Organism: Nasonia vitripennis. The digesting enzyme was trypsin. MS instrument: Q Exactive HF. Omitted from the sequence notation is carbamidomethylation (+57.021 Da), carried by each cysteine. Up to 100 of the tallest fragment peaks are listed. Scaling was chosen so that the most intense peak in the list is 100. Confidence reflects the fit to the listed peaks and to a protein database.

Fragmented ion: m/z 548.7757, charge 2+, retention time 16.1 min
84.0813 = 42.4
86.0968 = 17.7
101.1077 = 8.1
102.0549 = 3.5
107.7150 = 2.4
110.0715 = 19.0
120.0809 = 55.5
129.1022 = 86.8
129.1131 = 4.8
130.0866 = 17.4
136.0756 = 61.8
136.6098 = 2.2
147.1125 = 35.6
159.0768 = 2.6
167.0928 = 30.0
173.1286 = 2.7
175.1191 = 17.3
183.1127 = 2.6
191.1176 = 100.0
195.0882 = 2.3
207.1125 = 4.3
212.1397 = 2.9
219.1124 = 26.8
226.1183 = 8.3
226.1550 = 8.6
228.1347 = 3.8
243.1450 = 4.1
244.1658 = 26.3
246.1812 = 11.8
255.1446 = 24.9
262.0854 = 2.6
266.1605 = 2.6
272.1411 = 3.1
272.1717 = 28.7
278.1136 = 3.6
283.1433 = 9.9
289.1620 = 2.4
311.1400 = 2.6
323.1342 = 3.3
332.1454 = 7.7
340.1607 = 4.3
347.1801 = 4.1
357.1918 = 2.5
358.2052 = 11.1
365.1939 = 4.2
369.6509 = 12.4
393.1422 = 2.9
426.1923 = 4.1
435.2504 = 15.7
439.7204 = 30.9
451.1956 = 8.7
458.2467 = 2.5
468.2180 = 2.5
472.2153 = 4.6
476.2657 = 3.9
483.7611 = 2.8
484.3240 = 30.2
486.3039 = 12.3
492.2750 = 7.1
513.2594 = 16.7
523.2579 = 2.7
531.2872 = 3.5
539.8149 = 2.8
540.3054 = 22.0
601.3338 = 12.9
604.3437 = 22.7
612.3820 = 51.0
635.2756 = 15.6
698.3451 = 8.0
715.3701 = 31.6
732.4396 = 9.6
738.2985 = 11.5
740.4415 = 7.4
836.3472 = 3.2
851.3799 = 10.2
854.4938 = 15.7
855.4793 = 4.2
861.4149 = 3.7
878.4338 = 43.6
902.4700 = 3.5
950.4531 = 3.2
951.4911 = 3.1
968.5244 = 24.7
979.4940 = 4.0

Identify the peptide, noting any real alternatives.
AFYNDKNPK
Chance of being right: 0.99
Other candidates: none found

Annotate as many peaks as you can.
191.1176 (a2) | 129.1022 (y1-H2O) | 136.0756 (Y immonium) | 120.0809 (F immonium) | 878.4338 (y7) | 84.0813 (K-NH3 immonium) | 147.1125 (y1) | 715.3701 (y6) | 439.7204 (y7^2+) | 219.1124 (b2) | 244.1658 (y2) | 130.0866 (y1-NH3) | 513.2594 (y8^2+) | 601.3338 (y5) | 486.3039 (y4) | 358.2052 (y3) | 283.1433 (internal-FY-CO) | 226.1550 (y2-H2O) | 101.1077 (K immonium) | 698.3451 (y6-NH3) | 472.2153 (internal-NDKN) | 243.1450 (internal-KN) | 861.4149 (y7-NH3) | 278.1136 (internal-YN) | 836.3472 (b7-NH3) | 393.1422 (internal-YND) | 311.1400 (internal-FY)

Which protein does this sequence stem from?
Apolipophorins (100120378, A0A7M7G5E8), residues 1000 to 1008.

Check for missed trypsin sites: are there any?
Missed cleavages: 1; C-terminal to K6.

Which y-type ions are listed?
y1, y2, y3, y4, y5, y6, y7 and y8.